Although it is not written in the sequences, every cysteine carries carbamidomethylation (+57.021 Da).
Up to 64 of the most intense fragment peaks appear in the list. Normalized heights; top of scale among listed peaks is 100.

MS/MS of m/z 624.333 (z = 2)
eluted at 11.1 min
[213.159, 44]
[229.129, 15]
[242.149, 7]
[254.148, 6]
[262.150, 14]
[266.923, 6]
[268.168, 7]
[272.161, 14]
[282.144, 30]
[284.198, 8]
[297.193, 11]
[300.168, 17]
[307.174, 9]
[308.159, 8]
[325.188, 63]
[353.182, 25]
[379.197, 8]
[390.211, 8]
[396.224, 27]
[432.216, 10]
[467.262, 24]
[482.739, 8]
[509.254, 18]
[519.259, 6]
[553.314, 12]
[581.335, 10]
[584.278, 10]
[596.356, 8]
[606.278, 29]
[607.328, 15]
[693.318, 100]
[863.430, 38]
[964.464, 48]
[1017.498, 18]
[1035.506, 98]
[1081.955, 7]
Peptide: VIATK(+42.01)SSEQSR, very high
Modifications: acetylation on K5; Matched intensity: 59%; Organism: Homo sapiens; Observed mass: 1246.651 Da
Ions assigned: 213.16: b2; 254.15: int TK(+42.01)-18; 262.15: y2; 272.16: int TK(+42.01); 284.20: b3; 390.21: y3; 432.22: y7(2+); 482.74: y8(2+); 509.25: y9-18(2+); 519.26: y4; 606.28: y5; 693.32: y6; 863.43: y7; 964.46: y8; 1017.50: y9-18; 1035.51: y9

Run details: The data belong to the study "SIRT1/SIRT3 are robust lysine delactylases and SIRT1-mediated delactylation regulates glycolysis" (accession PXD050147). Species sampled: Homo sapiens. The sample: strain: HepG2; material: cells; health: hepatoblastoma; genotype: wild type; extract: lysine acetylation peptide enrichment (pan anti-Kac). Digestion: trypsin. The peptide ions were fragmented by HCD; the mass spectrometer was Q Exactive HF.